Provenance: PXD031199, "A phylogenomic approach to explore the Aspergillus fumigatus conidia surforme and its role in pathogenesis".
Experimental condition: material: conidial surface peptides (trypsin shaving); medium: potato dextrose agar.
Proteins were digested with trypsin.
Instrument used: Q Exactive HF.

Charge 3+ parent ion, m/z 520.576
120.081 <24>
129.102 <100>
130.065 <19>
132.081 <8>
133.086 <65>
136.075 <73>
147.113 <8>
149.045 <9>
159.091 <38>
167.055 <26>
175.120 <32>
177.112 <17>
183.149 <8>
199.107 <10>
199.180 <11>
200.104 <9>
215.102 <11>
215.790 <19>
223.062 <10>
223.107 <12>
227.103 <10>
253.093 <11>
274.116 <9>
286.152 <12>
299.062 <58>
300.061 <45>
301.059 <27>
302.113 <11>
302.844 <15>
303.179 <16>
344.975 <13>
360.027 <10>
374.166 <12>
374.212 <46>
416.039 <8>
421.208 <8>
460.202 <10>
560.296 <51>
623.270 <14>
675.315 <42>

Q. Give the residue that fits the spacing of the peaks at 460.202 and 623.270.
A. The interval measures 163.068 and matches tyrosine (Y), residue mass 163.063.

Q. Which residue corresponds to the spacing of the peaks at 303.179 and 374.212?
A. Between the peaks lies a gap of 71.033, matching alanine (A), for which the residue mass is 71.037.

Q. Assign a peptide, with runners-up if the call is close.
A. SDKEYYVDWAQR
Match confidence: 0.99

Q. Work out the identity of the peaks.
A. Imm-Y 136.075, y4 560.296, y3 374.212, Imm-W 159.091, y1 175.120, y2 303.179, b5 623.270, y2-NH3 286.152, b4 460.202, internal KEY 421.208

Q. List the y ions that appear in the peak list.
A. y1, y2, y3 and y4.

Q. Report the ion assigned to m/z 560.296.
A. The signal at m/z 560.296 is annotated y4: the last 4 residues (WAQR), charge 1+.